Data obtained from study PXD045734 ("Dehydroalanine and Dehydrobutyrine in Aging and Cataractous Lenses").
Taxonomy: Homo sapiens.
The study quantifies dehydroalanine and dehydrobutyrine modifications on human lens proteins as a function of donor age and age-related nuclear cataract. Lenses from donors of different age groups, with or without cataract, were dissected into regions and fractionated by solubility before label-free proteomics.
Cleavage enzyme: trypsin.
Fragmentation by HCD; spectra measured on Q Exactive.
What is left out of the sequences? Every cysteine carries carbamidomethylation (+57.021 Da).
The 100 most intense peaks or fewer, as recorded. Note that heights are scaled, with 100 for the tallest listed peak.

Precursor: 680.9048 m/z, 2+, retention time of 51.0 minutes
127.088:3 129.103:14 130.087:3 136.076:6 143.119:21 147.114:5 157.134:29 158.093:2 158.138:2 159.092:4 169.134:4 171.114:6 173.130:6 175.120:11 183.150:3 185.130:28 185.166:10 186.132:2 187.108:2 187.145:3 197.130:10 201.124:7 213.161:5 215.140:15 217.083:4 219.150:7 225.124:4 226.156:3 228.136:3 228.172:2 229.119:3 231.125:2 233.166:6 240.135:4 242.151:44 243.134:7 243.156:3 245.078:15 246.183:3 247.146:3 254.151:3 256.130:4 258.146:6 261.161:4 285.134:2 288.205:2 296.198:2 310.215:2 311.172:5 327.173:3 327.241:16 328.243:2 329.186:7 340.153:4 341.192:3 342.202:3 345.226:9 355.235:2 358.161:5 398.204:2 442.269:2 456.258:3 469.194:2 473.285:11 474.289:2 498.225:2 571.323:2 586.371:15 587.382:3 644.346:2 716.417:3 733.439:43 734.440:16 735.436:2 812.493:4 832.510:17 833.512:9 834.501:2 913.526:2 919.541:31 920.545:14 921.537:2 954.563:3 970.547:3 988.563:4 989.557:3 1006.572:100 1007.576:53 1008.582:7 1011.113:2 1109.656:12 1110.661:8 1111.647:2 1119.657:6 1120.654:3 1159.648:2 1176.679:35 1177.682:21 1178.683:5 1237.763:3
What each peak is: y1 +R (175.120), y2 +L (288.205), y3 +G (345.226), y4 +Q (473.285), y5 +L (586.371), y6 +F (733.439), y7 +V (832.510), y8 +S (919.541), y9 +S (1006.572), y10 +I (1119.657), y11 +G (1176.679), b2 +AL (185.130), b3 +G (242.151), b4 +I (355.235), b5 +S (442.269), y1-NH3 (158.093), y4-NH3 (456.258), y6-NH3 (716.417), y9-H2O (988.563), y11-NH3 (1159.648), a2 (157.134), a4 (327.241), int LG-CO (143.119), int LG (171.114), int IS-CO (173.130), int SV (187.108), int IS (201.124), int VF-CO (219.150), int FL-CO (233.166), int GIS-H2O (240.135), int VF (247.146), int GIS (258.146), int FL (261.161), a2 iso1 (158.138), b2 iso1 (186.132), b3 iso1 (243.156), a4 iso1 (328.243), y4 iso1 (474.289), y6 iso1 (734.440), y7 iso1 (833.512), y8 iso1 (920.545), y9-H2O iso1 (989.557), y9 iso1 (1007.576), y9 iso2 (1008.582), y10 iso1 (1120.654), y11 iso1 (1177.682), y11 iso2 (1178.683)
Proposed peptide: ALGISSVFLQGLR
Certainty: 99%
Modifications: none | Elemental formula: C62H105N17O17 | Monoisotopic mass: 1359.7874 Da | Precursor mass error: +5.6 ppm | Share of listed intensity explained: 73% | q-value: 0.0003 | From protein: Phakinin (BFSP2, Q13515) | Location: 77-89 | Precursor neutral mass: 1359.795 Da | Residues whose order the peaks leave open: A1-L2